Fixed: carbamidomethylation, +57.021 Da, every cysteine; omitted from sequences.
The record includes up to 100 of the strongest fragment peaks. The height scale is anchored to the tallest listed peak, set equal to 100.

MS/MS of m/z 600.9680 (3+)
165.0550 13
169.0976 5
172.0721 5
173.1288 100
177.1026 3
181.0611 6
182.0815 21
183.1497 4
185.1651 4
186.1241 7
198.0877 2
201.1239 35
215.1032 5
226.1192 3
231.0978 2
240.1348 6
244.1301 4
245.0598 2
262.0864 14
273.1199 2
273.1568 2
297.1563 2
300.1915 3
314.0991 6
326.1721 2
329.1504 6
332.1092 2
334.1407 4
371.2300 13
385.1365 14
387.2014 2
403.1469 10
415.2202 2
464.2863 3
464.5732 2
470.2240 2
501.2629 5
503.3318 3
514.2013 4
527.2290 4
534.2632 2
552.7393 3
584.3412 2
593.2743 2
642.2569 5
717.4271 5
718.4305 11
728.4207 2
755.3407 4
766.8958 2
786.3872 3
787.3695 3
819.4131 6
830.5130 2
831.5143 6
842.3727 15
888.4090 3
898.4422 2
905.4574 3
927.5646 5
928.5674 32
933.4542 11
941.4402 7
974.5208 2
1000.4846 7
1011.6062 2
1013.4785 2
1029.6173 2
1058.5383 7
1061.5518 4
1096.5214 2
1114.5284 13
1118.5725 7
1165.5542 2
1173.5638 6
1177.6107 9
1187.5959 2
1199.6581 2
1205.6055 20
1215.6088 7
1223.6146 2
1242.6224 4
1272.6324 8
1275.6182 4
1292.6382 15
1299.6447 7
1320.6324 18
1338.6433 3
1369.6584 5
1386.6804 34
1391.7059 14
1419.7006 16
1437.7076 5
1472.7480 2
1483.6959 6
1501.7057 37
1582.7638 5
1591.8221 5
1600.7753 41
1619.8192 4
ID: SLVDSGKNGRKSGEGFY 0.99
Molecular formula: C77H121N23O27
Precursor mass error: +1.1 ppm
Bond coverage: 10 of 16
Organism: Caenorhabditis elegans
Precursor neutral mass: 1799.882 Da
Peptide ends: one end was not made by the enzyme
Annotated peaks: 173.13 is a2, 1600.78 is y15, 1501.71 is y14, 201.12 is b2, 1386.68 is y13, 182.08 is y1, 1114.53 is y10, 1000.48 is y9, 1299.64 is y12, 186.12 is GK internal, 329.15 is y2, 1483.70 is y14-H2O, 1591.82 is a16, 1369.66 is y13-NH3, 172.07 is NG internal, 215.10 is VD internal, 1582.76 is y15-H2O, 334.14 is EGF internal, 1242.62 is y11, 1619.82 is b16, 787.37 is y7, 300.19 is b3, 1472.75 is b15, 273.16 is SGK internal, 1096.52 is y10-H2O, 387.20 is SGKN internal, 415.22 is b4, 534.26 is y15+++

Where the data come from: Species: Caenorhabditis elegans. enzyme=chymotrypsin.